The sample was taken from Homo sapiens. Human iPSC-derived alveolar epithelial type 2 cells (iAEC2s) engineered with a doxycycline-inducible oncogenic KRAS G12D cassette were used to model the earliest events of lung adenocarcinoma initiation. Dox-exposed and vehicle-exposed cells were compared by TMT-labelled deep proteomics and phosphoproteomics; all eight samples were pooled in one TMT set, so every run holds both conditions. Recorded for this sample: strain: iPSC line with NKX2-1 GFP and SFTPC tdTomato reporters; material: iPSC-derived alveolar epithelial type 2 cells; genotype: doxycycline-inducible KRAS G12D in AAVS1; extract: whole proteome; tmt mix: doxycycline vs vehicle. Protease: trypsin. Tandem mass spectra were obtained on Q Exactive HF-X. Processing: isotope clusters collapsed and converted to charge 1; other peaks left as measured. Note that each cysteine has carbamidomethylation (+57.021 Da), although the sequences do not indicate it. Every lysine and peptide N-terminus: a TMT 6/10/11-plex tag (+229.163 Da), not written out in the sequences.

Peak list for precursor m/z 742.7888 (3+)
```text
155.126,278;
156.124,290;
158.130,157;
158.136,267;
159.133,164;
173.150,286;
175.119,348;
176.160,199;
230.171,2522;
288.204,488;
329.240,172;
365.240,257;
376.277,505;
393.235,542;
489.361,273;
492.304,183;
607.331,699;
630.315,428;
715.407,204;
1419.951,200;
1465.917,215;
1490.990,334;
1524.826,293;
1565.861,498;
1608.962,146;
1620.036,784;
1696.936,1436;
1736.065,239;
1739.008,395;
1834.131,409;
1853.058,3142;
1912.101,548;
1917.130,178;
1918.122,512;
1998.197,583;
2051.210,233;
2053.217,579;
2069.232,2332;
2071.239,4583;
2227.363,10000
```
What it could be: {"YVDEASKKEIK": 0.90}
Elemental formula: C90[13C]16H176N18[15N]4O28; Calculated mass: 2225.3443 Da; Precursor error: +0.1 ppm; Bond coverage: 8 of 10; From protein: Small ribosomal subunit protein uS9 (RPS16, P62249); Location: 99-109; Organism: Homo sapiens; Precursor neutral mass: 2225.345 Da
Assignments: y1 at 376.277, y2 at 489.361, y6 at 1419.951, y7 at 1490.990, y8 at 1620.036, y10 at 1834.131, b1 at 393.235, b2 at 492.304, b3 at 607.331, b8 at 1608.962, a1 at 365.240, whole tag at 230.171